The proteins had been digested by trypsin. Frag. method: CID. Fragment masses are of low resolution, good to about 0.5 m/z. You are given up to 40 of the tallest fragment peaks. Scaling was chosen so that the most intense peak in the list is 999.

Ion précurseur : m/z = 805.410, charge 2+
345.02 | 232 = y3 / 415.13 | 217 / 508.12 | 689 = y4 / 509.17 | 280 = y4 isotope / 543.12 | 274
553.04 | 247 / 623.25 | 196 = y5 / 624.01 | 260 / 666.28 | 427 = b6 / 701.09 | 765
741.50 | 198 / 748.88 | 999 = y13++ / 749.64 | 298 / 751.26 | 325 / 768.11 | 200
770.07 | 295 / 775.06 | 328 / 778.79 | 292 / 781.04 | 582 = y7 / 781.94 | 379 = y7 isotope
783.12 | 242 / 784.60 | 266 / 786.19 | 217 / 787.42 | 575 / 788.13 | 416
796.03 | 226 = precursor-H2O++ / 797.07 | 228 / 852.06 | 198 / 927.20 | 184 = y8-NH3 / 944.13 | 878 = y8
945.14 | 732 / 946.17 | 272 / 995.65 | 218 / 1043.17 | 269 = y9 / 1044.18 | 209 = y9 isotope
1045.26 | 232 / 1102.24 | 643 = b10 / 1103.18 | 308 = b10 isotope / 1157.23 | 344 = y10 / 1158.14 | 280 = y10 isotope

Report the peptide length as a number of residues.
The peptide is 14 residues long.

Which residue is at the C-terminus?
K = lysine.

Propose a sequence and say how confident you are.
LPELNVYGTDYPTK
Probability: 0.99
Not ruled out: none

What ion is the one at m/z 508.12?
m/z: 508.12 | Ion: y4 | Description: the last 4 residues (YPTK), charge 1+

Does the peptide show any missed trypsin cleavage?
Zero missed sites.

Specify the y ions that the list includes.
y3, y4, y5, y7, y8, y9, y10 and y13.